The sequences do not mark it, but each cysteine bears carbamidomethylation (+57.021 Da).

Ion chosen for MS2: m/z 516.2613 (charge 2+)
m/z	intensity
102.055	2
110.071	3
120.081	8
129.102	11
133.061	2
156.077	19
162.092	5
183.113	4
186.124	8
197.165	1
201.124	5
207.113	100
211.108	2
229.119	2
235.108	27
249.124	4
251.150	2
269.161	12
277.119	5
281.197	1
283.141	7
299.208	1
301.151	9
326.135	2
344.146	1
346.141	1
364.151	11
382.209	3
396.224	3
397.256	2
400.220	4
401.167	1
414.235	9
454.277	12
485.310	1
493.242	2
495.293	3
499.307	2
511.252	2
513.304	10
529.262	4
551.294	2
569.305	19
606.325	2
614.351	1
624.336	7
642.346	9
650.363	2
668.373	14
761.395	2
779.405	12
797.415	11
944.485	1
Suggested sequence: SFEVDGKIH (confidence 99%)
Modified residues: none
Error: -0.3 ppm
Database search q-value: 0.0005
Source protein: DUF3598 domain-containing protein (C05D2.8, O45136)
Residues: 369-377
Termini: one end was not made by the enzyme
Residues the ladder does not order: none
Fragment ions: {"156.077": "y1", "269.161": "y2", "397.256": "y3", "454.277": "y4", "569.305": "y5", "668.373": "y6", "797.415": "y7", "944.485": "y8", "235.108": "b2", "364.151": "b3", "251.150": "y2-H2O", "551.294": "y5-H2O", "650.363": "y6-H2O", "779.405": "y7-H2O", "346.141": "b3-H2O", "207.113": "a2", "186.124": "GK internal", "201.124": "EV-CO internal", "211.108": "EV-H2O internal", "229.119": "EV internal", "249.124": "FE-CO internal", "277.119": "FE internal", "299.208": "GKI internal", "301.151": "DGK internal", "326.135": "EVD-H2O internal", "344.146": "EVD internal", "400.220": "VDGK internal", "401.167": "EVDG internal", "414.235": "DGKI internal", "102.055": "immonium E", "110.071": "immonium H", "120.081": "immonium F"}

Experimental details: The sample was sourced from Caenorhabditis elegans. Recorded for this sample: strain: syp-4::ha(ie29); gfp::cosa-1(meIs8); genotype: HA-tagged SYP-4, GFP-tagged COSA-1; material: meiotic nuclei from germline; time: young adult (48 hours after L1); medium: peptone-enriched nematode growth medium with E. coli OP50; treatment: bait: anti-HA antibody (SYP-4::HA); extract: anti-HA immunoprecipitation, in-gel digestion. Digestion of the proteins employed chymotrypsin.